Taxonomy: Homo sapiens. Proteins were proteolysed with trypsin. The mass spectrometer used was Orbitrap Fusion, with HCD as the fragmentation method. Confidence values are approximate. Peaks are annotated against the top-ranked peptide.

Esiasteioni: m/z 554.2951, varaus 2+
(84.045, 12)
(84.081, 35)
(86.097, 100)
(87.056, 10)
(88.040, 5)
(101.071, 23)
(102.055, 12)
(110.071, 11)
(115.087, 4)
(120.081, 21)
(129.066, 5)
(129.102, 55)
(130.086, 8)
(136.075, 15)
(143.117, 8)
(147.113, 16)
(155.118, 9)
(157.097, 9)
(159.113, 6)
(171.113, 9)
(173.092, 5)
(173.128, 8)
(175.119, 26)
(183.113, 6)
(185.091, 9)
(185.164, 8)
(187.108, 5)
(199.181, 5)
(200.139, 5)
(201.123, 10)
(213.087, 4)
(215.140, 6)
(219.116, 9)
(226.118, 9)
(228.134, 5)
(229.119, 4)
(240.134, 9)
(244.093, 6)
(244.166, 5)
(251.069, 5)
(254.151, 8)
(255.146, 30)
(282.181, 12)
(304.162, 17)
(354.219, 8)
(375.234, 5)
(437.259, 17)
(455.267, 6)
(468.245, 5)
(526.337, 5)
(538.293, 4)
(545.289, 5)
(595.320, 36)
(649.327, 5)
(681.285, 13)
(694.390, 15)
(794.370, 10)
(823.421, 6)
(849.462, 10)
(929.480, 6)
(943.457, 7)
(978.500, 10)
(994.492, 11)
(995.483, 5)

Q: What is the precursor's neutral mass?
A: (m/z − 1.00728) × 2 = 1106.576 Da.

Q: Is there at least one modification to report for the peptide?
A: The answer is no.

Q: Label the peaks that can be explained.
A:
ion	m/z
y1 +R	175.119
y3 +SI	375.234
y4 +Y	538.293
y5 +G	595.320
y6 +V	694.390
y7 +E	823.421
y9 +GN	994.492
b2 +LG	171.113
a2	143.117
precursor-H2O++	545.289
imm. E-H2O	84.045
imm. L/I	86.097
imm. N	87.056
imm. E	102.055
imm. Y	136.075

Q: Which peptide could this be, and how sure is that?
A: LGNEVGYSIR (firm, 99%)